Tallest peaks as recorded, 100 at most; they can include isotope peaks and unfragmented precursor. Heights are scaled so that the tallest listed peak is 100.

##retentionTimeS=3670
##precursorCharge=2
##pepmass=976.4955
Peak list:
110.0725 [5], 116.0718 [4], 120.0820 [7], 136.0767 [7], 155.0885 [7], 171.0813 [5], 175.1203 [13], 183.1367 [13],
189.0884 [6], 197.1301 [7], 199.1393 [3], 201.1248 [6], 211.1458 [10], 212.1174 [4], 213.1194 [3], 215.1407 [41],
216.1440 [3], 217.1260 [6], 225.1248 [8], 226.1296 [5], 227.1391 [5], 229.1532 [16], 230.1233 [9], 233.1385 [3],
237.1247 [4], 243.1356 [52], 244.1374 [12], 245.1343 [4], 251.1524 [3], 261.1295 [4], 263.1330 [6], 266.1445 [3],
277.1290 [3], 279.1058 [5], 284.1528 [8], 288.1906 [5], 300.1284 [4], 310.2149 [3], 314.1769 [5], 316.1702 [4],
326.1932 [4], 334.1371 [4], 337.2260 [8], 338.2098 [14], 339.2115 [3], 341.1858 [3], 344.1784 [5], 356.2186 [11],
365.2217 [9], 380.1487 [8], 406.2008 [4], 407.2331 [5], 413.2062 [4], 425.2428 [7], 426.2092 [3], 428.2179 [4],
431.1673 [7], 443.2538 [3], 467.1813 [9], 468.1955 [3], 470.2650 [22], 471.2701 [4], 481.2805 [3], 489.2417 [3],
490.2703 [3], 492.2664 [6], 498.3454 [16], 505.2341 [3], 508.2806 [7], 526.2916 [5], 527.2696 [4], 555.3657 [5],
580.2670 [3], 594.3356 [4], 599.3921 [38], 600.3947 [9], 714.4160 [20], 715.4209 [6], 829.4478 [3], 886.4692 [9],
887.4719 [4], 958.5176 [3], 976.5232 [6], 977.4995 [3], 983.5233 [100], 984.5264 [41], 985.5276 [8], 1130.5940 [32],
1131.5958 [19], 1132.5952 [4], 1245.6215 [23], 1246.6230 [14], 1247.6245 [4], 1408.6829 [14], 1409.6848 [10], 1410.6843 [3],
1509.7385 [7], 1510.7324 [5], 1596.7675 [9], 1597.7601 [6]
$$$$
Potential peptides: {"ELLSTYDFPGDDTPIIR": "very likely"}
PTMs: none | Chemical formula: C88H134N20O30 | Calculated mass: 1950.9575 Da | Precursor error: +9.7 ppm | Bond coverage: 13 of 16 | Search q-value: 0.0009 | From protein: Elongation factor Tu (tuf, S7XMG9) | Protein positions: 142-158 | Precursor neutral mass: 1950.976 Da | Order taken from the database: E1-L2, P14-I16
Peak labels:
- 120.0820: immonium F
- 136.0767: immonium Y
- 175.1203: y1
- 189.0884: ST internal
- 201.1248: LS internal
- 211.1458: PI internal
- 215.1407: a2
- 216.1440: a2 M+1
- 225.1248: b2-H2O
- 243.1356: b2
- 244.1374: b2 M+1
- 338.2098: b3-H2O
- 339.2115: b3-H2O M+1
- 356.2186: b3
- 380.1487: TYD internal
- 425.2428: b4-H2O
- 443.2538: b4
- 467.1813: STYD internal
- 492.2664: y9^2
- 498.3454: y4
- 526.2916: b5-H2O
- 599.3921: y5
- 600.3947: y5 M+1
- 714.4160: y6
- 715.4209: y6 M+1
- 829.4478: y7
- 886.4692: y8
- 887.4719: y8 M+1
- 983.5233: y9
- 984.5264: y9 M+1
- 985.5276: y9 M+2
- 1130.5940: y10
- 1131.5958: y10 M+1
- 1132.5952: y10 M+2
- 1245.6215: y11
- 1246.6230: y11 M+1
- 1247.6245: y11 M+2
- 1408.6829: y12
- 1409.6848: y12 M+1
- 1410.6843: y12 M+2
- 1509.7385: y13
- 1510.7324: y13 M+1
- 1596.7675: y14
- 1597.7601: y14 M+1

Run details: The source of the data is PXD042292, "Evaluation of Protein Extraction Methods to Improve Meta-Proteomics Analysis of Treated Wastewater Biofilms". The peptides come from proteins digested with trypsin. Acquisition was done on Q Exactive HF.